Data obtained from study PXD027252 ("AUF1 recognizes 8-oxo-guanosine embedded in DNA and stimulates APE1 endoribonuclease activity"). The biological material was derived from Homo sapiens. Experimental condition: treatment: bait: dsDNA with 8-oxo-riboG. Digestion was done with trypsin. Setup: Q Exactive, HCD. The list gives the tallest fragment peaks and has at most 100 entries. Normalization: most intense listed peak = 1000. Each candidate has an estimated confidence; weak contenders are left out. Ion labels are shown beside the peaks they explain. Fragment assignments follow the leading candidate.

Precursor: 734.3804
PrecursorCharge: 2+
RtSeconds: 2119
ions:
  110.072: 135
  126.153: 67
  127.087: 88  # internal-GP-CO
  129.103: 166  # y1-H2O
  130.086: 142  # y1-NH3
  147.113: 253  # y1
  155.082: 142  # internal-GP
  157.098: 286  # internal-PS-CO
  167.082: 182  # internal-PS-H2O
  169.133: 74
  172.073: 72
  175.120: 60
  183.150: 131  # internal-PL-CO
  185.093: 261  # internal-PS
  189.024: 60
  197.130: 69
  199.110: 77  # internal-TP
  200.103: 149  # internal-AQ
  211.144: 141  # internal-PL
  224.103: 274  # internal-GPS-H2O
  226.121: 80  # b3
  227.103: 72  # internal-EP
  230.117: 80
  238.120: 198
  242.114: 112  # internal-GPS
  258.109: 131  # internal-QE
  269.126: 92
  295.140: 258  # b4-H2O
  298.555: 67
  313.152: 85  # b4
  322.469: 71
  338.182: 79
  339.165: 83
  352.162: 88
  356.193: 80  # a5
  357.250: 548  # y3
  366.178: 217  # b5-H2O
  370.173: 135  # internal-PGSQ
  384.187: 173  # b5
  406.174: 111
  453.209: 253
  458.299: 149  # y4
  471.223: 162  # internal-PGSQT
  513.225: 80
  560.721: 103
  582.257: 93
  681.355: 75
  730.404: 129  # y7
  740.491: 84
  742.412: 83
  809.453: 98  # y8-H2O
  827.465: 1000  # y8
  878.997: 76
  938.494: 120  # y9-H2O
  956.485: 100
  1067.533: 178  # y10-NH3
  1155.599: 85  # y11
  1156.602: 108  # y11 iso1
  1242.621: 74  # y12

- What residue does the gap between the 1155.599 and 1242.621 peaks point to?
  That is a gap of 87.022, so it matches serine (S) (residue mass 87.032).

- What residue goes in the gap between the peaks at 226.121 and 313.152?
  They sit 87.031 apart, and that matches serine (S) (residue mass 87.032).

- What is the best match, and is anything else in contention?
  AGPSAQEPGSQTPLK (confident, 99%)